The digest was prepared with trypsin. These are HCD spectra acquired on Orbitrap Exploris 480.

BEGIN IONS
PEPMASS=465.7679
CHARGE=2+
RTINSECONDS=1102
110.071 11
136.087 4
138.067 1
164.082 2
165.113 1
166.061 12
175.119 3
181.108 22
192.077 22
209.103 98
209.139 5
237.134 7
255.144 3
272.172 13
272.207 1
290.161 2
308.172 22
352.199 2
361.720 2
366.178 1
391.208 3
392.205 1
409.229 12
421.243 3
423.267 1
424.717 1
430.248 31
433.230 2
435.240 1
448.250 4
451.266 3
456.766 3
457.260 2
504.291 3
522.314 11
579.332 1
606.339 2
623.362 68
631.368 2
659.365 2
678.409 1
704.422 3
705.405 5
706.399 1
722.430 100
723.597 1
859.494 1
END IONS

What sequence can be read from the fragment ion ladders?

The neutral mass calculated from the precursor m/z 465.7679 and charge 2+ is 929.521 Da.

y ladder (C-terminus first), start = water + proton (19.018):
y1 175.119: +156.101 = R
y2 272.172: +97.053 = P
y3 409.229: +137.057 = H
y5 623.362: +214.133 = maybe L/I + T; order not shown
y6 722.430: +99.068 = V
y7 859.494: +137.064 = H
The gap from the last y ion to the whole peptide (MH+) is 71.03, which corresponds to A

Beginning at a proton (1.007), read the b ions from the N-terminus:
b2 209.103: +208.096 = maybe A + H; order not shown
b3 308.172: +99.069 = V
b? 659.365: +351.193 = a gap, left open
From the end of the b ladder to the whole peptide (MH+, less water): 253.15 = maybe P + R; order not shown

Sequence with mass gaps: AHV[214.133 Da]HPR.

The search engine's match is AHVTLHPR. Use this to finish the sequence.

The gap of 214.133 is TL, calculated 214.132.
The whole peptide comes to 929.520 Da, against 929.521 measured.

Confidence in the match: 99%
Peaks accounted for:
y6: 722.430
b2: 209.103
y5: 623.362
y7^2+: 430.248
a2: 181.108
b3: 308.172
y2: 272.172
y3: 409.229
H immonium: 110.071
HV internal: 237.134
y6-17: 705.405
HV-28 internal: 209.139
prec-18^2+: 456.766
b4-18: 391.208
y1: 175.119
HVTL internal: 451.266
y2-17: 255.144
y7-18^2+: 421.243
b5-18: 504.291
y6-18: 704.422
b3-18: 290.161
y5-17: 606.339
TLH internal: 352.199
b6: 659.365
y6^2+: 361.720
a6: 631.368
y3-17: 392.205
y7: 859.494